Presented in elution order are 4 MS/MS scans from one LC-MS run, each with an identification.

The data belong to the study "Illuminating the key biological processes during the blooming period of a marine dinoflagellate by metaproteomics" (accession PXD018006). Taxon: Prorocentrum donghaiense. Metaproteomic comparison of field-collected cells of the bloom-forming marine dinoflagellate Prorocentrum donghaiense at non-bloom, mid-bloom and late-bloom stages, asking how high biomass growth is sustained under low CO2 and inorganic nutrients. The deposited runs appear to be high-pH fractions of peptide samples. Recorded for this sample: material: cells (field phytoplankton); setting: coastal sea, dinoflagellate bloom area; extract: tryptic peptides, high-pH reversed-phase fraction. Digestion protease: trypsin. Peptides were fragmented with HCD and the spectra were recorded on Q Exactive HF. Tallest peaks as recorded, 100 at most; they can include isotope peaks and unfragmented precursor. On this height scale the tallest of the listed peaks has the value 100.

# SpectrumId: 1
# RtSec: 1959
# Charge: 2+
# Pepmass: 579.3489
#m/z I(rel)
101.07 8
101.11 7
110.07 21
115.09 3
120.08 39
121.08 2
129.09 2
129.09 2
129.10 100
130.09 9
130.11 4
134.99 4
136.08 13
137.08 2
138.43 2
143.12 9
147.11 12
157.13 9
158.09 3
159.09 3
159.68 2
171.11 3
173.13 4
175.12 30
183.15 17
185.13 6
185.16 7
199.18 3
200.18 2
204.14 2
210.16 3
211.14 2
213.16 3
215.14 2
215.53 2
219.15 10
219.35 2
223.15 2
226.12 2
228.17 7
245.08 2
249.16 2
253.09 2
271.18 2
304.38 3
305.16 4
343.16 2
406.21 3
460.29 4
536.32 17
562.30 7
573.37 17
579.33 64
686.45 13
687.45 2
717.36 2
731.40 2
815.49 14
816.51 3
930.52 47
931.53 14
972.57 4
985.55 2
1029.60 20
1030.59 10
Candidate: KVDEILATIR (very strong, 99%)
Fragment matches: 101.11 (a1), 158.09 (y1-NH3), 175.12 (y1), 200.18 (a2), 210.16 (b2-H2O), 211.14 (b2-NH3), 228.17 (b2), 271.18 (y2-NH3), 460.29 (y4), 573.37 (y5), 686.45 (y6), 687.45 (y6 iso1), 815.49 (y7), 930.52 (y8), 931.53 (y8 iso1), 1029.60 (y9)

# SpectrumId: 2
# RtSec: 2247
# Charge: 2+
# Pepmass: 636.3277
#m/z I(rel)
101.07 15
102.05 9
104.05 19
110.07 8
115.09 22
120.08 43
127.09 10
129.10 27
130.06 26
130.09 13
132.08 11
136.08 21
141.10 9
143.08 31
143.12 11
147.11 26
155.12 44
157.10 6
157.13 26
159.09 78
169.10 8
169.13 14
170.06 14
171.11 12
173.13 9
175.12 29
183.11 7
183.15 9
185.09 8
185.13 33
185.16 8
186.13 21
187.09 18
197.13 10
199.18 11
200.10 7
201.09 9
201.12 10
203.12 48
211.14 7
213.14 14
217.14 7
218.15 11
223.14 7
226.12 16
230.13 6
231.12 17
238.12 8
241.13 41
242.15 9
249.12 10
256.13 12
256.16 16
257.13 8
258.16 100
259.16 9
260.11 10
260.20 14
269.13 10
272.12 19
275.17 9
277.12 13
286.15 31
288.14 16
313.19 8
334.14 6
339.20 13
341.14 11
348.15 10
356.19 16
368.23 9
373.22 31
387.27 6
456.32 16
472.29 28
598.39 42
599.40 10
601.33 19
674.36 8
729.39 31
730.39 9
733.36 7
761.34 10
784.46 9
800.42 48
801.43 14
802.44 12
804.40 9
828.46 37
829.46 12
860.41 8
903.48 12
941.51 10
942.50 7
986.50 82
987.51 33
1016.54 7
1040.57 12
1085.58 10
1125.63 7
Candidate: WVWAQEVPTR (very strong, 99%)
Fragment matches: 101.07 (Q immonium), 102.05 (E immonium), 159.09 (W immonium), 175.12 (y1), 258.16 (a2), 259.16 (a2 iso1), 286.15 (b2), 356.19 (y3-NH3), 373.22 (y3), 472.29 (y4), 601.33 (y5), 729.39 (y6), 730.39 (y6 iso1), 800.42 (y7), 801.43 (y7 iso1), 802.44 (y7 iso2), 986.50 (y8), 987.51 (y8 iso1), 1085.58 (y9)

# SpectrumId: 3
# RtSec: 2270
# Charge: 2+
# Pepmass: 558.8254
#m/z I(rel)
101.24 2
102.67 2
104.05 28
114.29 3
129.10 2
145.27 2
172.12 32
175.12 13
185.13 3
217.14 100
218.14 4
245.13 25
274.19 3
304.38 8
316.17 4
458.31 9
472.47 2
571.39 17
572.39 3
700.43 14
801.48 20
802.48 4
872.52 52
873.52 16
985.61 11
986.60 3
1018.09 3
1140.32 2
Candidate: MLATELAIVR (very strong, 99%)
Fragment matches: 104.05 (M immonium), 175.12 (y1), 185.13 (internal-LA), 217.14 (a2), 218.14 (a2 iso1), 245.13 (b2), 274.19 (y2), 316.17 (b3), 458.31 (y4), 571.39 (y5), 572.39 (y5 iso1), 700.43 (y6), 801.48 (y7), 802.48 (y7 iso1), 872.52 (y8), 873.52 (y8 iso1), 985.61 (y9)

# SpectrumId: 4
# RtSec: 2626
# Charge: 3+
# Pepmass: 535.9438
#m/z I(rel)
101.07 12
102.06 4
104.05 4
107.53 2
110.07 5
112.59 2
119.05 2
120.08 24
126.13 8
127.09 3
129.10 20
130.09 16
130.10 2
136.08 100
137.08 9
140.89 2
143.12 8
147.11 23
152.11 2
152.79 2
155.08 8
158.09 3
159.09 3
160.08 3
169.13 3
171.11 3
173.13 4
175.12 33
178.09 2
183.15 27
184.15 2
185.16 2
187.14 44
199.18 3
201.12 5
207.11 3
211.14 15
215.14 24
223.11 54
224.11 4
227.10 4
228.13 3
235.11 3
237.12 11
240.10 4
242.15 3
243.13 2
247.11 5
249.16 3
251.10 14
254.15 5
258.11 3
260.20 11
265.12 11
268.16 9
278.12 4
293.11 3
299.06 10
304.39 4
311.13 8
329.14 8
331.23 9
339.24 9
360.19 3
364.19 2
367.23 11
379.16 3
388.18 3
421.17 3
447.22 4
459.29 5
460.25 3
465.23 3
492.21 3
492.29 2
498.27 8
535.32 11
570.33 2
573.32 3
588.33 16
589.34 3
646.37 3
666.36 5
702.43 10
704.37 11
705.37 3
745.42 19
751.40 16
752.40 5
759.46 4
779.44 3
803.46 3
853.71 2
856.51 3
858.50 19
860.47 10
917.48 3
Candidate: SYLQYSLYEQALK (very strong, 99%)
Fragment matches: 101.07 (Q immonium), 102.06 (E immonium), 129.10 (y1-H2O), 130.09 (y1-NH3), 136.08 (Y immonium), 137.08 (Y immonium iso1), 147.11 (y1), 223.11 (a2), 224.11 (a2 iso1), 251.10 (b2), 260.20 (y2), 311.13 (internal-EQA-H2O), 329.14 (internal-EQA), 331.23 (y3), 364.19 (b3), 379.16 (internal-QYS), 421.17 (internal-YEQ), 459.29 (y4), 492.21 (internal-YEQA), 570.33 (y5-H2O), 588.33 (y5), 751.40 (y6), 752.40 (y6 iso1)